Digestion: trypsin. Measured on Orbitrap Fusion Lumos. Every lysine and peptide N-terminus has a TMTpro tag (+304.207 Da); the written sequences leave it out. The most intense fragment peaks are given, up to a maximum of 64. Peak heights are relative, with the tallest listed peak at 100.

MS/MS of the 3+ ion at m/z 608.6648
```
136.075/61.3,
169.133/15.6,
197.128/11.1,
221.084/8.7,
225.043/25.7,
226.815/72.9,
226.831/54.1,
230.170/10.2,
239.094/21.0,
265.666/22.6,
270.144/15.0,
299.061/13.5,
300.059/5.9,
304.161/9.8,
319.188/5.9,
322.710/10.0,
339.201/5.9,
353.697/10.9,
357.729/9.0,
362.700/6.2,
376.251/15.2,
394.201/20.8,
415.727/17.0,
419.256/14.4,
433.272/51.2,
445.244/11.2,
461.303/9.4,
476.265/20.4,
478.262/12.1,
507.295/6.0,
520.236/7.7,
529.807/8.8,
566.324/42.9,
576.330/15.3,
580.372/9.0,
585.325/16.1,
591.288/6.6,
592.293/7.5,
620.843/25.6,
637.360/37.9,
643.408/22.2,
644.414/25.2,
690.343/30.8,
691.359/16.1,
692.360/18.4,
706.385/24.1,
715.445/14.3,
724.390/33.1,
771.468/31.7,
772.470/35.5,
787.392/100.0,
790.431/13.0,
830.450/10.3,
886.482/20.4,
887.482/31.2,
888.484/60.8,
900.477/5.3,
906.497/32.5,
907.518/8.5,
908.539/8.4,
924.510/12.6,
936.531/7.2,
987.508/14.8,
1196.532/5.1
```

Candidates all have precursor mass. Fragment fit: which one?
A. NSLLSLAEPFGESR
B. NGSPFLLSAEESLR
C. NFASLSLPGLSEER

C; NFASLSLPGLSEER. Matched b and y fragment ions: 1 for A, 1 for B and 12 for C.

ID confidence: 99%
What each peak is: 304.161 y2, 520.236 y4, 690.343 y6, 787.392 y7, 394.201 y7++, 900.477 y8, 987.508 y9, 419.256 b1, 566.324 b2, 637.360 b3, 724.390 b4, 924.510 b6, 706.385 b4-H2O, 906.497 b6-H2O
Further peaks fit a co-eluting peptide: AGPLAGYPVVDMGIR (3+, m/z 607.34): 433.272 b2, 476.265 y4, 591.288 y5, 643.408 b4, 771.468 b6, 886.482 y8